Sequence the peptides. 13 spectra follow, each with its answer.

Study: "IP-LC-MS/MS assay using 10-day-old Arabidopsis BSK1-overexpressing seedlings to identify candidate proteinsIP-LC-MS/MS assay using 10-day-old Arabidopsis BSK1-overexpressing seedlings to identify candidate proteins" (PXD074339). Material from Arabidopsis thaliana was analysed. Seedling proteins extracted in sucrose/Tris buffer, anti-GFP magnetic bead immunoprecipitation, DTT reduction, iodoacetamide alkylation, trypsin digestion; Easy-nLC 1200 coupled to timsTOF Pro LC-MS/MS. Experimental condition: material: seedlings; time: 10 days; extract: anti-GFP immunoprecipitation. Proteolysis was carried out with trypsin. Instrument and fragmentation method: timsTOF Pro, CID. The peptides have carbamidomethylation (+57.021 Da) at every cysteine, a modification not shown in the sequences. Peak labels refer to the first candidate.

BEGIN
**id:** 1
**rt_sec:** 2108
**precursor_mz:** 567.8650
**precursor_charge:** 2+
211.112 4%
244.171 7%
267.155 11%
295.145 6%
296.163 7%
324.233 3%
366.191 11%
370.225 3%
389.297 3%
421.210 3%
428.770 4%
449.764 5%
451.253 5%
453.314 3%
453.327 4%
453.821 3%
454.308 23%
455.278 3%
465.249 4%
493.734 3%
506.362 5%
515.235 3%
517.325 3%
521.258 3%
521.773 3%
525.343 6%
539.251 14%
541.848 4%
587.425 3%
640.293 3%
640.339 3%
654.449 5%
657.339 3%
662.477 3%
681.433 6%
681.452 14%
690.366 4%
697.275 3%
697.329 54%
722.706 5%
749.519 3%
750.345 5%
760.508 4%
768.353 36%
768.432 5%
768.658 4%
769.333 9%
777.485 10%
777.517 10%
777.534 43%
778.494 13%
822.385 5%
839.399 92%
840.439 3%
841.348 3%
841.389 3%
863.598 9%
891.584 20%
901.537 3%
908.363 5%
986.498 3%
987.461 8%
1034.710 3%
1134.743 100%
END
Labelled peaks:
mz,ion
244.171,y2
454.308,y4
777.517,y7
453.314,y8^2
681.433,b7
778.494,b8
891.584,b9
760.508,y7-NH3
Assignment: TGAKPLLPLPK (fairly confident)
Monoisotopic mass: 1133.7172 Da
Matched intensity: 13%
Neutral mass: 1133.715 Da

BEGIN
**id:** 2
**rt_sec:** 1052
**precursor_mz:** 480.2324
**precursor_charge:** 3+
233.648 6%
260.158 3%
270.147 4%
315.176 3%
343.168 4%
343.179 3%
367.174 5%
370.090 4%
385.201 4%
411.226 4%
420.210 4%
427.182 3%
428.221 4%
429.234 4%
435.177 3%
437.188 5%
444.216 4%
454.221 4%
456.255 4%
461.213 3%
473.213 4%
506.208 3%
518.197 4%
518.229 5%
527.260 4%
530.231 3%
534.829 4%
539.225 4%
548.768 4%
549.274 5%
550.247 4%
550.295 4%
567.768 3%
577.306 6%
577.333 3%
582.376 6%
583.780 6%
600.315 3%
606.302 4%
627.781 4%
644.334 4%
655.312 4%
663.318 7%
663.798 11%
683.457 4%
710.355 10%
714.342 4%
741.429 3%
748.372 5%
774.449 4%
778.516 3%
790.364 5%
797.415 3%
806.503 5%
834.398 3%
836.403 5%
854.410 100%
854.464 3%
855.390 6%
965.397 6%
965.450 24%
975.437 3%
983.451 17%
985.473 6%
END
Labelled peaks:
mz,ion
233.648,y3^2
710.355,y5
854.410,y7
983.451,y8
548.768,y9^2
663.318,y11^2
343.168,b3
456.255,b4
577.306,y4-H2O
836.403,y7-H2O
965.450,y8-H2O
Assignment: IDNLEGSDEYKR (fairly confident)
Monoisotopic mass: 1437.6736 Da
Matched intensity: 46%
Neutral mass: 1437.675 Da

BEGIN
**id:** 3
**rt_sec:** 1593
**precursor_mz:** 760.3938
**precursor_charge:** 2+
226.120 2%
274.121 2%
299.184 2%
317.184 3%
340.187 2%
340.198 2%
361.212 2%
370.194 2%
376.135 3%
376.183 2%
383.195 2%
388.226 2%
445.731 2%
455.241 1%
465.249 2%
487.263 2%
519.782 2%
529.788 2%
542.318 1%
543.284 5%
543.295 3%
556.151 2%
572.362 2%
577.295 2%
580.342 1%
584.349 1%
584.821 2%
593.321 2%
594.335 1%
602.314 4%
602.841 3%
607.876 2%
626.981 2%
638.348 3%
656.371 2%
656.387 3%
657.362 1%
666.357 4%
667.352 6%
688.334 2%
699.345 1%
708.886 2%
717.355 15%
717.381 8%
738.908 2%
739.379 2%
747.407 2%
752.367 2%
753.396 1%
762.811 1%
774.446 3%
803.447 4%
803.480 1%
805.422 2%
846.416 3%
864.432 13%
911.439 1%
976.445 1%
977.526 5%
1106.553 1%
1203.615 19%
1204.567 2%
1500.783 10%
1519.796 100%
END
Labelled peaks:
mz,ion
717.355,y7
864.432,y8
977.526,y9
1106.553,y10
1203.615,y11
602.314,y11^2
666.357,y12^2
317.184,b3
543.284,b5
656.371,b6
803.447,b7
529.788,b10^2
699.345,y7-H2O
846.416,y8-H2O
657.362,y12-H2O^2
638.348,b6-H2O
1519.796,precursor
487.263,int. PEIF
Assignment: TSKPEIFPASTDAR (confident)
Monoisotopic mass: 1518.7678 Da
Matched intensity: 65%
Neutral mass: 1518.773 Da

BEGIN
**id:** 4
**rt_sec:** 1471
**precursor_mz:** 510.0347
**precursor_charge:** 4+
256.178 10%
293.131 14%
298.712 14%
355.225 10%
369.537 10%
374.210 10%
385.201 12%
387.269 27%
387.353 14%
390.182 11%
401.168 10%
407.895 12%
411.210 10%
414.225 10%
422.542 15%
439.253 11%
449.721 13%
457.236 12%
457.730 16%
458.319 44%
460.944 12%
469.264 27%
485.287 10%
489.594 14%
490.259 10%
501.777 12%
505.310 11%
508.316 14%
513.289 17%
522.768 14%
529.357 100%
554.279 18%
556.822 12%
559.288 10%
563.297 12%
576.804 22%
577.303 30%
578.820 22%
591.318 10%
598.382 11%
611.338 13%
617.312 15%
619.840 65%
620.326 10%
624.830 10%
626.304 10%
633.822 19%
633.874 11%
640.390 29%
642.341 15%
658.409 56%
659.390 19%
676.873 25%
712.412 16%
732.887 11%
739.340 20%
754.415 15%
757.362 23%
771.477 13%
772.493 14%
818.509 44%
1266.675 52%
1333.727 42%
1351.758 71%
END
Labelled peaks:
mz,ion
387.269,y3
458.319,y4
529.357,y5
771.477,y7
513.289,b4
642.341,b5
757.362,b6
457.236,b7^2
1266.675,b10
633.822,b10^2
256.178,y2-H2O
640.390,y6-H2O
754.415,y13-NH3^2
739.340,b6-H2O
624.830,b10-H2O^2
485.287,a4
Assignment: QRVEEDRKPQIEAAIVR (fairly confident)
Monoisotopic mass: 2036.1127 Da
Matched intensity: 32%
Neutral mass: 2036.110 Da

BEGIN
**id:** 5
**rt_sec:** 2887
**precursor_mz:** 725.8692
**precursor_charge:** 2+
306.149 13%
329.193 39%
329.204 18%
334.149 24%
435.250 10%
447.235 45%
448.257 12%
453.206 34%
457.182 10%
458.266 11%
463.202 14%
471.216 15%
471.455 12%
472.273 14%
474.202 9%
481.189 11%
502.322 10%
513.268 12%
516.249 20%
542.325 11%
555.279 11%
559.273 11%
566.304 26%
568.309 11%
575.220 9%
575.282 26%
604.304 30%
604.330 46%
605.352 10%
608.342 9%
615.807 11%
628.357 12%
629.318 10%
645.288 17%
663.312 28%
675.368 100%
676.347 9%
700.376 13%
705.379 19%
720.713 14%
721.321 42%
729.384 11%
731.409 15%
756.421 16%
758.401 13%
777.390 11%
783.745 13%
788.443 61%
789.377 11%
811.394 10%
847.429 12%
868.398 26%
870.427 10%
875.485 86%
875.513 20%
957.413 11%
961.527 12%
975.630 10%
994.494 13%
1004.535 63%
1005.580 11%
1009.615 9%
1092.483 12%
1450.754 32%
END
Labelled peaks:
mz,ion
329.193,y3
604.330,y5
675.368,y6
788.443,y7
875.485,y8
1004.535,y9
334.149,b3
447.235,b4
663.312,b6
847.429,b8
994.494,b9
645.288,b6-H2O
306.149,a3
1450.754,precursor
Assignment: FGELESLAFQPGR (confident)
Monoisotopic mass: 1449.7252 Da
Matched intensity: 45%
Neutral mass: 1449.724 Da

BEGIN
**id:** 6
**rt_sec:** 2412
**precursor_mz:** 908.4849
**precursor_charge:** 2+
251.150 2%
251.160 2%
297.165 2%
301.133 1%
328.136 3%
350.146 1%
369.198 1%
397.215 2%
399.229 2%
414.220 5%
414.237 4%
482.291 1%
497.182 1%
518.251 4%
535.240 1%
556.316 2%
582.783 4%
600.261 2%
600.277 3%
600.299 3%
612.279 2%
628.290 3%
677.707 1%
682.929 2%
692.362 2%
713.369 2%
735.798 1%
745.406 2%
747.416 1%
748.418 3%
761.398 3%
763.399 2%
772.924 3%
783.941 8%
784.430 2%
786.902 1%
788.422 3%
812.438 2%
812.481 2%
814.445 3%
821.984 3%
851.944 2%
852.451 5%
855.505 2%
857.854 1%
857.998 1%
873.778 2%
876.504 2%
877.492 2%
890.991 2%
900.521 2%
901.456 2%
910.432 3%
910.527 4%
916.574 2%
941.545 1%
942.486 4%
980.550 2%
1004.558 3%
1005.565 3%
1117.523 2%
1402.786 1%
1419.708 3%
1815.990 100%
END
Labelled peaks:
mz,ion
747.416,y6
1004.558,y8
1402.786,y12
851.944,y14^2
251.150,b2
414.220,b3
600.277,b5
713.369,b6
812.438,b7
786.902,b13^2
1815.990,precursor
1005.565,y8 13C
Assignment: LHYGELVEKENFLPK (fairly confident)
Monoisotopic mass: 1814.9567 Da
Matched intensity: 50%
Neutral mass: 1814.955 Da

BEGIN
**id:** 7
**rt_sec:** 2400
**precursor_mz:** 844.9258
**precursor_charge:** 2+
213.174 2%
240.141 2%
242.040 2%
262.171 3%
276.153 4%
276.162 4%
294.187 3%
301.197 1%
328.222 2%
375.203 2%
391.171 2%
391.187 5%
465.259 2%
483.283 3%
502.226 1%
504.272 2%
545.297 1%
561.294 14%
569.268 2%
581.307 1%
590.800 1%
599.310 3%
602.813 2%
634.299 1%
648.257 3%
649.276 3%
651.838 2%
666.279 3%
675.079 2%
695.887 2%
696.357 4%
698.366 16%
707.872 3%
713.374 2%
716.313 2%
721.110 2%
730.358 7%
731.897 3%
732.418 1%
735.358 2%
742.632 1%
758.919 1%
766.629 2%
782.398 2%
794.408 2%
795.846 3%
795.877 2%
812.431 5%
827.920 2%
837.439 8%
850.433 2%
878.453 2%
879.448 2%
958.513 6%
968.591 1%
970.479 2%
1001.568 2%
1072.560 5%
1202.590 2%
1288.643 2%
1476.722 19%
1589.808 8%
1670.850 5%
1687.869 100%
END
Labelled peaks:
mz,ion
276.162,y2
391.187,y3
504.272,y4
561.294,y5
698.366,y6
958.513,y8
1072.560,y9
651.838,y11^2
1476.722,y13
1589.808,y14
794.408,y7-NH3
730.358,y13-NH3^2
599.310,b6-H2O
Assignment: VLSSTENFIHGLDEK (confident)
Monoisotopic mass: 1687.8417 Da
Matched intensity: 30%
Neutral mass: 1687.837 Da

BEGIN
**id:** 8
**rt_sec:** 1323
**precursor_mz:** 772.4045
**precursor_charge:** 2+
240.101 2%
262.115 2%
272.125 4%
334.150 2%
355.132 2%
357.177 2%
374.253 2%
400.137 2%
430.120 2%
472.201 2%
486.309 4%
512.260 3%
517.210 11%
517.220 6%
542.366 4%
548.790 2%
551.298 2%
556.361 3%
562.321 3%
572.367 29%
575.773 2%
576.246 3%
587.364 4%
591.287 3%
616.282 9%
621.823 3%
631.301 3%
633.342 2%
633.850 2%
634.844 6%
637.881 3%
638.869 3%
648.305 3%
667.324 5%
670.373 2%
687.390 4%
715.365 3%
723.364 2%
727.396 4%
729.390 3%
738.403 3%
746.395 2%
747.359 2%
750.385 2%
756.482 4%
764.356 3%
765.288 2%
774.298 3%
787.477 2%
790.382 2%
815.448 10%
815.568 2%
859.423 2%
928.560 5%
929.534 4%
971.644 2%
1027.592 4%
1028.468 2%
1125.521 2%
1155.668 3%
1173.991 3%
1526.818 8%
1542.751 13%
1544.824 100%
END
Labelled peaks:
mz,ion
374.253,y3
572.367,y5
687.390,y6
815.448,y7
1027.592,y9
1155.668,y10
517.210,b4
616.282,b5
633.850,y11-H2O^2
Assignment: VCEQVLQDPTAKR (fairly confident)
Monoisotopic mass: 1542.7824 Da
Matched intensity: 21%
Neutral mass: 1542.794 Da

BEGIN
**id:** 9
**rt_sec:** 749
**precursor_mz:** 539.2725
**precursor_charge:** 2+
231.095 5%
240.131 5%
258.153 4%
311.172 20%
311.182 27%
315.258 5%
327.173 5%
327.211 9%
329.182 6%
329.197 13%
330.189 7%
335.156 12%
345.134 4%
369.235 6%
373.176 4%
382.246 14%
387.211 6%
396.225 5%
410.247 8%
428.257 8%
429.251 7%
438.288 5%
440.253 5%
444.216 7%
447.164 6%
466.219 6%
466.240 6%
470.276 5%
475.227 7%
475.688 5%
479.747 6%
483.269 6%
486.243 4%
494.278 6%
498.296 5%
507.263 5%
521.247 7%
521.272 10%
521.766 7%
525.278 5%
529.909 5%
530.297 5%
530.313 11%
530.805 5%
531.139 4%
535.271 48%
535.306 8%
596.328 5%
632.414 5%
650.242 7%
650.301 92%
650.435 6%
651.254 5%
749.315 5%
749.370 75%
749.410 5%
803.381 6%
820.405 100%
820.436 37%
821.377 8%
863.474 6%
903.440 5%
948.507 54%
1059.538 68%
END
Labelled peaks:
mz,ion
335.156,y2
535.271,y4
650.301,y5
749.370,y6
820.405,y7
948.507,y8
258.153,b2
329.182,b3
428.257,b4
903.440,b8
803.381,y7-NH3
466.240,y8-NH3^2
311.172,b3-H2O
410.247,b4-H2O
525.278,b5-H2O
373.176,int. AVDS
Assignment: EKAVDSLCR (confident)
Monoisotopic mass: 1076.5284 Da
Matched intensity: 52%
Neutral mass: 1076.530 Da

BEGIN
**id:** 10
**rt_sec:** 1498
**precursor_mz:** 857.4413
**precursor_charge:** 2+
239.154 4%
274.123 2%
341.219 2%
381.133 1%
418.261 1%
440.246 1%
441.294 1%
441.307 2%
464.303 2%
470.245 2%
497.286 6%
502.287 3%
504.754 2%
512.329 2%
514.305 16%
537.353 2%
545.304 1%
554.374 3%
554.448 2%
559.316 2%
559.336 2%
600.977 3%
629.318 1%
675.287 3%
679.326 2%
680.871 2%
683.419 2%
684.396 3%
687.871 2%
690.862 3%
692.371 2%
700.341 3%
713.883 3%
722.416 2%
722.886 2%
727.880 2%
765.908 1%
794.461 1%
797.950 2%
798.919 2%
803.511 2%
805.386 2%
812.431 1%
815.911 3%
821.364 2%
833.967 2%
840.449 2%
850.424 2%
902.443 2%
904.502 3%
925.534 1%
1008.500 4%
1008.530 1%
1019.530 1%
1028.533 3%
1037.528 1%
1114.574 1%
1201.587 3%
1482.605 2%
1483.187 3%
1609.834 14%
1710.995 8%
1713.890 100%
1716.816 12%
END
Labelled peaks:
mz,ion
514.305,y4
902.443,y8
441.294,b4
554.374,b5
683.419,b6
1028.533,b9
497.286,y4-NH3
537.353,b5-NH3
794.461,b7-H2O
1713.890,precursor
Assignment: LAQKLEEESGDPELR (fairly confident)
Monoisotopic mass: 1712.8581 Da
Matched intensity: 49%
Neutral mass: 1712.868 Da

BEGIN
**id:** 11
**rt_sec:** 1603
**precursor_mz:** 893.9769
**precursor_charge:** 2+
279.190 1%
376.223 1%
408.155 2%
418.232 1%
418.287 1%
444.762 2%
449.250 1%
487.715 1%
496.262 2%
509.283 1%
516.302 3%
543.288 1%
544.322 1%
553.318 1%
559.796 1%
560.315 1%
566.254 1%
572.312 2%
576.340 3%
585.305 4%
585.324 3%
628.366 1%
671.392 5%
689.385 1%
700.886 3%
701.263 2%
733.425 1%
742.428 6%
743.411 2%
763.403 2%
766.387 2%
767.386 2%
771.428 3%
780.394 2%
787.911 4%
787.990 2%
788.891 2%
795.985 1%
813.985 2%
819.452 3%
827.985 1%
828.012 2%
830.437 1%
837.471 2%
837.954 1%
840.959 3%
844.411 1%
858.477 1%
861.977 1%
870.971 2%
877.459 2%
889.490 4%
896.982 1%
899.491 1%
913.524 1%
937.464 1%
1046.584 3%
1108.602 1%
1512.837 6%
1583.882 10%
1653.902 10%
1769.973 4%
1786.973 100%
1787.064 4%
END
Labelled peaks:
mz,ion
585.305,y7
858.477,y18^2
572.312,b6
742.428,b8
889.490,b9
1512.837,b16
1583.882,b17
819.452,b18-NH3^2
1786.973,precursor
Assignment: ASIDKGVAFANKPAAAAAN (fairly confident)
Monoisotopic mass: 1785.9373 Da
Matched intensity: 55%
Neutral mass: 1785.939 Da

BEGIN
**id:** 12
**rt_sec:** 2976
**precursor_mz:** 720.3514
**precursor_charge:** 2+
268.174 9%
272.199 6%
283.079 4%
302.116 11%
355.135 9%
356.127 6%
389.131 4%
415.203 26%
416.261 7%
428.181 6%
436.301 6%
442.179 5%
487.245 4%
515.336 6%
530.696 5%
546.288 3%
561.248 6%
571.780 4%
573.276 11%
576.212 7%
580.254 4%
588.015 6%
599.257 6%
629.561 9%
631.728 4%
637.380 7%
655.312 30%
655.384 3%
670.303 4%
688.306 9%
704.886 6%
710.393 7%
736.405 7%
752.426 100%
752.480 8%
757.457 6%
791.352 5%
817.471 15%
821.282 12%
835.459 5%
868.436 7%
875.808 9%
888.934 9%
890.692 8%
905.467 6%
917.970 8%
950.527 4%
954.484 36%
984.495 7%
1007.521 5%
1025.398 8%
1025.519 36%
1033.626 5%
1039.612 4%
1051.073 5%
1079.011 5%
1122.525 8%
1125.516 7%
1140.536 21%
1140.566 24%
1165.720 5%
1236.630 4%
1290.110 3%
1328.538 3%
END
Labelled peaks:
mz,ion
752.426,y6
954.484,y8
1025.519,y9
1140.536,y10
415.203,b3
573.276,b5
688.306,b6
1007.521,y9-H2O
1122.525,y10-H2O
655.312,y11-NH3^2
Assignment: IWDASDPGYFLR (fairly confident)
Monoisotopic mass: 1438.6881 Da
Matched intensity: 44%
Neutral mass: 1438.688 Da

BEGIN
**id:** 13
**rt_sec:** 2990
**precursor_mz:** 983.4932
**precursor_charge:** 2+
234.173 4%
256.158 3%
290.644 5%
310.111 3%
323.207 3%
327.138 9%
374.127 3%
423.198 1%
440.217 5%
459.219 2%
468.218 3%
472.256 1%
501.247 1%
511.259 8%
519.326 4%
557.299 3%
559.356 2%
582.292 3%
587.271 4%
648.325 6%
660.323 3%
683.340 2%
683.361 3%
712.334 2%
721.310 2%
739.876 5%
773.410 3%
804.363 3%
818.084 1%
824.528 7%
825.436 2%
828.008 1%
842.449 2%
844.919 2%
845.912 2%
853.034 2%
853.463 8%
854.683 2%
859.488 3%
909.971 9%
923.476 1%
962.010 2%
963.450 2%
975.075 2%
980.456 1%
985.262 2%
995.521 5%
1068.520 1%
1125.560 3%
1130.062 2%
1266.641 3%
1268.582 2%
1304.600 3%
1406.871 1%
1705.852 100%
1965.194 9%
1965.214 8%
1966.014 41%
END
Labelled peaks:
mz,ion
648.325,y5
995.521,y8
1266.641,y11
1705.852,y15
909.971,y16^2
472.256,b4
842.449,b8
844.919,y15-NH3^2
683.340,b6-NH3
825.436,b8-NH3
1966.014,precursor
374.127,int. EDE
440.217,int. LPND
511.259,int. PNDLA
582.292,int. PNDLAA
Assignment: FLPNDLAAESFLEDEKK (confident)
Monoisotopic mass: 1964.9731 Da
Matched intensity: 58%
Neutral mass: 1964.972 Da